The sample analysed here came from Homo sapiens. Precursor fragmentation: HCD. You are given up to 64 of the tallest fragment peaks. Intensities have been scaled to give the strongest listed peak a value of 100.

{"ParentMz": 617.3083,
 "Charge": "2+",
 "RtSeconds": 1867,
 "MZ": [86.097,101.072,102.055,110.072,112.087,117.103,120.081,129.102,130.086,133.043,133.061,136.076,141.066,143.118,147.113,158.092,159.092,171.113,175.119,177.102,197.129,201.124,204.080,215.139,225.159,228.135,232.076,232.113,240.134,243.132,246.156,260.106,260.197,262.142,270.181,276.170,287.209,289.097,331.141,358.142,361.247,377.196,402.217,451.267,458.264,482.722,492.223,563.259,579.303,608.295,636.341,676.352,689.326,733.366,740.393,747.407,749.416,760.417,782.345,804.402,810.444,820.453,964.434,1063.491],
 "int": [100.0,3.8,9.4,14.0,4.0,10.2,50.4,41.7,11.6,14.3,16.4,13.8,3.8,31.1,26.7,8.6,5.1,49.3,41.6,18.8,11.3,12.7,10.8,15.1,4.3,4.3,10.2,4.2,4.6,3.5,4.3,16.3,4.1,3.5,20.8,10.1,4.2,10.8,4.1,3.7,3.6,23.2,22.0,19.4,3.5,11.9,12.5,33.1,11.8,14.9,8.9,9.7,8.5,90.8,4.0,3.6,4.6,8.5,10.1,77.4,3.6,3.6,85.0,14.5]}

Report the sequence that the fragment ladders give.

For the precursor at m/z 617.3083 in charge state 2+, the neutral mass is 1232.602 Da.

y series, read from the C-terminus, starting from water plus a proton (19.018):
y1 175.119: +156.101 = R
y2 246.156: +71.037 = A
y3 377.196: +131.040 = M
y4 492.223: +115.027 = D
y5 563.259: +71.036 = A
y7 733.366: +170.107 = a gap consistent with A + V, or G + L/I
y8 804.402: +71.036 = A
y9 964.434: +160.032 = C(+57.02)
y10 1063.491: +99.057 = V
Mass difference, last y ion to MH+: 170.12 = a gap consistent with A + V, or G + L/I

b-ion ladder, read starting at the N-terminus, from a single proton (1.007):
b2 171.113: +170.106 = a gap consistent with A + V, or G + L/I
b3 270.181: +99.068 = V

So far the sequence reads <170.106>VC(cam)A<170.107>ADMAR, with masses in place of the unread parts.

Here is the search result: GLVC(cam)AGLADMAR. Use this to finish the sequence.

Gap 170.106 -> GL (170.106)
Gap 170.107 -> GL (170.106)
Peptide mass: 1232.601 Da (calculated).

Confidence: 0.99
Peaks accounted for: imm L/I 86.10; imm R-17 112.09; imm C(cam) 133.04; a2 143.12; y1-17 158.09; b2 171.11; y1 175.12; internal-C(cam)A-28 204.08; internal-C(cam)A 232.08; internal-VC(cam)-28 232.11; y2 246.16; internal-VC(cam) 260.11; b3 270.18; internal-C(cam)AG 289.10; internal-VC(cam)A 331.14; y3 377.20; y9^2+ 482.72; y4 492.22; y5 563.26; y7 733.37; y8 804.40; y9 964.43; y10 1063.49